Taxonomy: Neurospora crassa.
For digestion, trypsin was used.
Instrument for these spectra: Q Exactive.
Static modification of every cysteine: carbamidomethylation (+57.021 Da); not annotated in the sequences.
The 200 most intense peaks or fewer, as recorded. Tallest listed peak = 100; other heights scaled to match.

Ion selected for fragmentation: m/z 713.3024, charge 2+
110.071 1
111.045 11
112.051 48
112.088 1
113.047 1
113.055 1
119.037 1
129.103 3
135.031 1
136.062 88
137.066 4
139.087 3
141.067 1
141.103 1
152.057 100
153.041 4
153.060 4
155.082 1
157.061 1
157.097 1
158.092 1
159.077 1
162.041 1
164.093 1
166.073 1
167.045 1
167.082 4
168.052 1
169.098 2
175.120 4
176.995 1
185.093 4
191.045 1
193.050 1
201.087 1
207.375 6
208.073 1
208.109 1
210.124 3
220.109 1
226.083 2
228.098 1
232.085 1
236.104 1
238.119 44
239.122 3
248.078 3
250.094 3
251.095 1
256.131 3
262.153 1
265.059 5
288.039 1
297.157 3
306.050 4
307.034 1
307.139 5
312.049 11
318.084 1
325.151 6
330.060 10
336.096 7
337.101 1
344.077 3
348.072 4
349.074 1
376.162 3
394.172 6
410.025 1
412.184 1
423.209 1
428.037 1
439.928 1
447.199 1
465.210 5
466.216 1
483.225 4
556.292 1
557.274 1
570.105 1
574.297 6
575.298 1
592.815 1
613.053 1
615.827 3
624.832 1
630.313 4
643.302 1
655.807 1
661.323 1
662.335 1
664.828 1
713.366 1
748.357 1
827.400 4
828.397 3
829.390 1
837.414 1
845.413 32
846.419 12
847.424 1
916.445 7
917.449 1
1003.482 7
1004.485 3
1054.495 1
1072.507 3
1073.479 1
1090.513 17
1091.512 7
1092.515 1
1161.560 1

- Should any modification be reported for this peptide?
  Yep: phosphorylation on S1.

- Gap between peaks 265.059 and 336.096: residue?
  Spacing 71.037 -> alanine (A), residue mass 71.037.

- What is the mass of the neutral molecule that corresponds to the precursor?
  Taking the proton mass 1.00728 off the m/z and then multiplying by 2 gives 1424.590 Da.

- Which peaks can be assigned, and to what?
  175.120 y1
262.153 y2
574.297 y5
661.323 y6
748.357 y7
845.413 y8
423.209 y8²⁺
916.445 y9
1003.482 y10
1090.513 y11
1161.560 y12
265.059 b2
336.096 b3
158.092 y1-NH3
556.292 y5-H2O
557.274 y5-NH3
827.400 y8-H2O
1072.507 y11-H2O
1073.479 y11-NH3
167.082 b2-H3PO4
238.119 b3-H3PO4
318.084 b3-H2O
325.151 b4-H3PO4
412.184 b5-H3PO4
483.225 b6-H3PO4
256.131 PAS internal
112.088 imm R-NH3
239.122 b3-H3PO4 iso1
337.101 b3 iso1
575.298 y5 iso1
828.397 y8-H2O iso1
846.419 y8 iso1
847.424 y8 iso2
917.449 y9 iso1
1004.485 y10 iso1
1091.512 y11 iso1
1092.515 y11 iso2

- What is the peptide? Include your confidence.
  S(ph)PASSAPSSPSQSR
Confidence: very strong, 99%

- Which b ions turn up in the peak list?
  b2 and b3.

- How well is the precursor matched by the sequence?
  Since the calculated m/z is 713.3039, the error works out to -2.1 ppm.

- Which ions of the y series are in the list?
  y1, y2, y5, y6, y7, y8, y9, y10, y11 and y12.

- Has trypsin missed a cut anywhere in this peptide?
  No missed cleavages.